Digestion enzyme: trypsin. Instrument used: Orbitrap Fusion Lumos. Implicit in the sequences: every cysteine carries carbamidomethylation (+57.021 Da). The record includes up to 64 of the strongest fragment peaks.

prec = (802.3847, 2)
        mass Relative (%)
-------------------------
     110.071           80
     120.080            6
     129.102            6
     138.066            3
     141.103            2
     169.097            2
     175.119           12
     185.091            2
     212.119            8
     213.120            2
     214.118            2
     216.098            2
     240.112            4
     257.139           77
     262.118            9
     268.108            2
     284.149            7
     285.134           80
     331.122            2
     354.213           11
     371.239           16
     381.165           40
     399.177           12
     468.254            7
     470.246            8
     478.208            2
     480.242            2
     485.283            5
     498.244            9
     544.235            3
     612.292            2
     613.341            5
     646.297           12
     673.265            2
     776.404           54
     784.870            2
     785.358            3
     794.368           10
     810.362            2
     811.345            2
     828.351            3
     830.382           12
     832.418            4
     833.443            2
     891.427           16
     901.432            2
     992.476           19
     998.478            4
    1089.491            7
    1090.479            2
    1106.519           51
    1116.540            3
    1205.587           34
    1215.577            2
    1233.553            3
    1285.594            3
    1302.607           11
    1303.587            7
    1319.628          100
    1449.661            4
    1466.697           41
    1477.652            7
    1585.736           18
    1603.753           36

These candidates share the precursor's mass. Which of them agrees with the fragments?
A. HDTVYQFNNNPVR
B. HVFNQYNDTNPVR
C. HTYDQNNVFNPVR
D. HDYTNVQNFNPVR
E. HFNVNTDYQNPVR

Choice E (HFNVNTDYQNPVR). Counting the matched b and y ions gives 4 for A, 6 for B, 4 for C, 4 for D and 16 for E.

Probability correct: 99%
Ions assigned:
ion	m/z
imm. H	110.071
imm. F	120.080
y1	175.119
int(NV)	214.118
int(NT)	216.098
a2	257.139
int(FN)	262.118
b2	285.134
int(NTD)	331.122
y3-17	354.213
y3	371.239
b3-18	381.165
b3	399.177
y4-17	468.254
a4	470.246
y4	485.283
b4	498.244
b5	612.292
y5	613.341
y6	776.404
b7	828.351
y7	891.427
y8	992.476
y9-17	1089.491
y9	1106.519
y10	1205.587
y11-17	1302.607
y11	1319.628
y12-17	1449.661
y12	1466.697
prec	1603.753